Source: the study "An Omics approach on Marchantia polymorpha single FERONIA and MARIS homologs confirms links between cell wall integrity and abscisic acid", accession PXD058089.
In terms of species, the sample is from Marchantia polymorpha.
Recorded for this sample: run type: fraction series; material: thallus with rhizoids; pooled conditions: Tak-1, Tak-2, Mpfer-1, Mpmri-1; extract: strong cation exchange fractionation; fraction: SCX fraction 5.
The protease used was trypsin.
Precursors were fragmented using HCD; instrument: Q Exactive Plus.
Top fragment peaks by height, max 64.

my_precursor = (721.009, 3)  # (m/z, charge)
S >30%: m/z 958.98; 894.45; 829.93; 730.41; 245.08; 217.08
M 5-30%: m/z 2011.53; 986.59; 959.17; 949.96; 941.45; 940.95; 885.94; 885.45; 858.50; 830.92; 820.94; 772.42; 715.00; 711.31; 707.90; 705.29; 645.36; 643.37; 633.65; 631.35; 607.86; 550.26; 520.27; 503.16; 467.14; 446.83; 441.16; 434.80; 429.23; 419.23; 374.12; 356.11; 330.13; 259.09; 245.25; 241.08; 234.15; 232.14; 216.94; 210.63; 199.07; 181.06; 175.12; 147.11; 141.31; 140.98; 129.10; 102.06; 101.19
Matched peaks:
m/z 147.11: y1 +K
m/z 234.15: y2 +S
m/z 419.23: y5 +GGA
m/z 520.27: y6 +T
m/z 730.41: y8 +PL
m/z 858.50: y9 +K
m/z 986.59: y10 +K
m/z 607.86: y12^2+ +EV
m/z 643.37: y13^2+ +A
m/z 707.90: y14^2+ +E
m/z 772.42: y15^2+ +E
m/z 829.93: y16^2+ +D
m/z 894.45: y17^2+ +E
m/z 958.98: y18^2+ +E
m/z 245.08: b2 +DE
m/z 374.12: b3 +E
m/z 503.16: b4 +E
m/z 129.10: y1-H2O
m/z 820.94: y16-H2O^2+
m/z 885.45: y17-H2O^2+
m/z 885.94: y17-NH3^2+
m/z 949.96: y18-H2O^2+
m/z 356.11: b3-H2O
m/z 217.08: a2
m/z 715.00: prec-H2O^3+
m/z 241.08: internal EE-H2O
m/z 259.09: internal EE
m/z 330.13: internal EEA
m/z 102.06: immonium E
Top hit: DEEEDEEAEVKKPLTGGASK
Reliability: firm
Modified residues: none
Monoisotopic mass: 2160.0070 Da
Bonds covered: 14 of 19
Observed mass: 2160.005 Da
Order not fixed by the main ion series: D1-E2, E9-V10, P13-L14, G16-A18